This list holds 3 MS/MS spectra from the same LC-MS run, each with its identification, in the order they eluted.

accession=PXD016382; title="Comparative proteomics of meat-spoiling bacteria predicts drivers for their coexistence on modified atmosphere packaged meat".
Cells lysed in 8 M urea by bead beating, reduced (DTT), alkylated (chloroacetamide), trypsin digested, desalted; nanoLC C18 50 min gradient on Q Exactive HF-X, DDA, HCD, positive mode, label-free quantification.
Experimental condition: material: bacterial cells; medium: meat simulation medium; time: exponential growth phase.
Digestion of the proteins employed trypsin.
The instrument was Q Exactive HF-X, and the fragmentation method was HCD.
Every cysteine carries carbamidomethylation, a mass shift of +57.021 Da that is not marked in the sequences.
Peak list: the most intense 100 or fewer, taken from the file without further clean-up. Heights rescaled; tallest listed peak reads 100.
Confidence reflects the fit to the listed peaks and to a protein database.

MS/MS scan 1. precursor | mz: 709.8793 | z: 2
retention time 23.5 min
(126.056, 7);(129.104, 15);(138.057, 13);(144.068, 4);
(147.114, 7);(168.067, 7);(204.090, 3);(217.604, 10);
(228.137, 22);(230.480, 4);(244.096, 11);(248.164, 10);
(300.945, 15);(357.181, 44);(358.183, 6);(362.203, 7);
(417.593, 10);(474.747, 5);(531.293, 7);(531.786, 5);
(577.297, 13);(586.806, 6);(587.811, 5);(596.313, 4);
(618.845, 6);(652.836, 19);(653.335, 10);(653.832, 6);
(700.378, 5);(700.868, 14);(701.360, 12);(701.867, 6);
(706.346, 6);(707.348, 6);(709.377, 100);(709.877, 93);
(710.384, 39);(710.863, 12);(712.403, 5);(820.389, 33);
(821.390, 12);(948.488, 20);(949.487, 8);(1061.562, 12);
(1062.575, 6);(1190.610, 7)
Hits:
1. INELKNESQNTK at M+1 (99%)
Mods: none; Protein's organism: Carnobacterium maltaromaticum; Measured neutral mass: 1417.744 Da (M+1 peak)
Fragment annotation:
147.11  y(1)
248.16  y(2)
362.20  y(3)
577.30  y(5)
706.35  y(6)
820.39  y(7)
948.49  y(8)
474.75  y(8)^2
1061.56  y(9)
531.29  y(9)^2
1190.61  y(10)
652.84  y(11)^2
228.14  b(2)
357.18  b(3)
712.40  b(6)
129.10  y(1)-18
586.81  y(10)-18^2
700.38  p-18^2
700.87  p-17^2
709.38  p^2
244.10  internal-NE
358.18  b(3)+i
653.34  y(11)^2+i
653.83  y(11)^2+2i
707.35  y(6)+i
709.88  p^2+i
710.38  p^2+2i
821.39  y(7)+i
949.49  y(8)+i
1062.58  y(9)+i

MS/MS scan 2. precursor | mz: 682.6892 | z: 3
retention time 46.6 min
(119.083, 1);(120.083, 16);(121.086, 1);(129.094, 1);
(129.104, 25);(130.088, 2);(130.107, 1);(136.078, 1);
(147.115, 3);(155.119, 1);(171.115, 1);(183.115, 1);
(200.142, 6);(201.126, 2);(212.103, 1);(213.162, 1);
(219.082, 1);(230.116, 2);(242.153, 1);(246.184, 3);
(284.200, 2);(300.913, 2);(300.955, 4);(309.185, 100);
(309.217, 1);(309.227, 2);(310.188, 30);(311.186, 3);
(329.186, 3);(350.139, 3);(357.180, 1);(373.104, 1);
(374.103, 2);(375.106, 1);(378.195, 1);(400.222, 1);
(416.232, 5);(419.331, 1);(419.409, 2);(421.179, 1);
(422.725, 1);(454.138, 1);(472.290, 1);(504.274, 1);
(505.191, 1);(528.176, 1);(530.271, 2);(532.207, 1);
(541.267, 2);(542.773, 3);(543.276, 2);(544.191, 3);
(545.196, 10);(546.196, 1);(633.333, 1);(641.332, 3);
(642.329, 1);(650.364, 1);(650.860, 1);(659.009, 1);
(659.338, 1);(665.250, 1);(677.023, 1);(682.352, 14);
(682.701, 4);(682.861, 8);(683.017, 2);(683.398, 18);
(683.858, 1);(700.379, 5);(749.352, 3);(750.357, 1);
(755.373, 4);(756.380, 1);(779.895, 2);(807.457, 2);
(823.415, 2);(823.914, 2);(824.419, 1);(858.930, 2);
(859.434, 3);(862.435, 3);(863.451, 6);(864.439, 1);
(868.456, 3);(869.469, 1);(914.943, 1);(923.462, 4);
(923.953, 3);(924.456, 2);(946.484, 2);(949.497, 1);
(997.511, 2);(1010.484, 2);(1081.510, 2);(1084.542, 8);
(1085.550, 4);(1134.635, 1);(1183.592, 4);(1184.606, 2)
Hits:
1. AKEASFDIVSEINHEEVK at M+1 (99%)
Mods: none; Protein's organism: Carnobacterium maltaromaticum; Measured neutral mass: 2045.046 Da (M+1 peak)
Fragment annotation:
147.12  y(1)
246.18  y(2)
504.27  y(4)
641.33  y(5)
755.37  y(6)
378.20  y(6)^2
868.46  y(7)
997.51  y(8)
1084.54  y(9)
542.77  y(9)^2
1183.59  y(10)
779.90  y(13)^2
823.42  y(14)^2
858.93  y(15)^2
923.46  y(16)^2
200.14  b(2)
329.19  b(3)
400.22  b(4)
749.35  b(7)
862.44  b(8)
129.10  y(1)-18
130.09  y(1)-17
914.94  y(16)-17^2
183.12  b(2)-17
422.73  b(8)-18^2
682.35  p^3
350.14  internal-SFD
357.18  internal-EIN
421.18  internal-ASFD
120.08  immonium F
121.09  immonium F+i
130.11  y(1)-18+i
543.28  y(9)^2+i
750.36  b(7)+i
756.38  y(6)+i
823.91  y(14)^2+i
824.42  y(14)^2+2i
859.43  y(15)^2+i
1085.55  y(9)+i

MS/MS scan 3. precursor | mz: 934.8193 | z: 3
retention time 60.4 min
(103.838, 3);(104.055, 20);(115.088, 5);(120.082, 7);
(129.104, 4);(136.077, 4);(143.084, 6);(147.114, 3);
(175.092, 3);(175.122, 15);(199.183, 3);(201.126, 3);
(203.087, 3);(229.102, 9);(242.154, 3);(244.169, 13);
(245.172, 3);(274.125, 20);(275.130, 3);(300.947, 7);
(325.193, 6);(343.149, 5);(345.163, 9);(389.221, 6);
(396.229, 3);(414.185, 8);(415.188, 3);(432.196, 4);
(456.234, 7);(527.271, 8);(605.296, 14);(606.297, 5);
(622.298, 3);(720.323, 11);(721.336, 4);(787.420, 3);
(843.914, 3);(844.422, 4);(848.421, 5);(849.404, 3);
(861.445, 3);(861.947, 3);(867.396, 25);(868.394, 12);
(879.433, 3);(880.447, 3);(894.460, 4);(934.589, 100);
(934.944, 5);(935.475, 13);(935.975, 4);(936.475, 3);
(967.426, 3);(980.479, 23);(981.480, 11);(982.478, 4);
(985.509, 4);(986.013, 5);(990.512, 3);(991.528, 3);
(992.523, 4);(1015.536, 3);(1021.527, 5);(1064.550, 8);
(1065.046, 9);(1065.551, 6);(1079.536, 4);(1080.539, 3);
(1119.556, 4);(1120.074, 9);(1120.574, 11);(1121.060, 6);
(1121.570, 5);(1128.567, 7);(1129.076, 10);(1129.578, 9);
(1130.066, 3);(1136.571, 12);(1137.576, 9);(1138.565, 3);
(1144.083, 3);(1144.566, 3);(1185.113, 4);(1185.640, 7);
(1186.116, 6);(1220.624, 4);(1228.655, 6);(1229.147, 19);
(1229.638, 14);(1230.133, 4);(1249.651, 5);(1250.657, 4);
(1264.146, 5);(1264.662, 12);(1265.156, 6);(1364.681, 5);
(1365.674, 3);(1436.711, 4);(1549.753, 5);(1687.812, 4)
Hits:
1. AAMASIQSAVLAHNADLGVIFDTDVDR at M+2 (99%)
Mods: none; Protein's organism: Carnobacterium maltaromaticum; Measured neutral mass: 2801.436 Da (M+2 peak)
Fragment annotation:
175.12  y(1)
389.22  y(3)
605.30  y(5)
720.32  y(6)
867.40  y(7)
980.48  y(8)
1079.54  y(9)
1136.57  y(10)
1249.65  y(11)
1364.68  y(12)
1549.75  y(14)
843.91  y(15)^2
879.43  y(16)^2
985.51  y(18)^2
1064.55  y(20)^2
1128.57  y(21)^2
1185.11  y(22)^2
1228.66  y(23)^2
1264.15  y(24)^2
143.08  b(2)
274.13  b(3)
345.16  b(4)
432.20  b(5)
1436.71  b(15)
861.45  b(18)^2
1119.56  y(21)-18^2
1120.07  y(21)-17^2
414.19  b(5)-18
527.27  b(6)-18
115.09  a(2)
175.09  internal-AM-28
201.13  internal-SI
203.09  internal-AM
104.06  immonium M
120.08  immonium F
275.13  b(3)+i
415.19  b(5)-18+i
606.30  y(5)+i
844.42  y(15)^2+i
861.95  b(18)^2+i
868.39  y(7)+i
981.48  y(8)+i
982.48  y(8)+2i
986.01  y(18)^2+i
1065.05  y(20)^2+i
1065.55  y(20)^2+2i
1080.54  y(9)+i
1120.57  y(21)-17^2+i
1129.08  y(21)^2+i
1129.58  y(21)^2+2i
1137.58  y(10)+i
1229.15  y(23)^2+i
1229.64  y(23)^2+2i
1230.13  y(23)^2+3i
1250.66  y(11)+i
1365.67  y(12)+i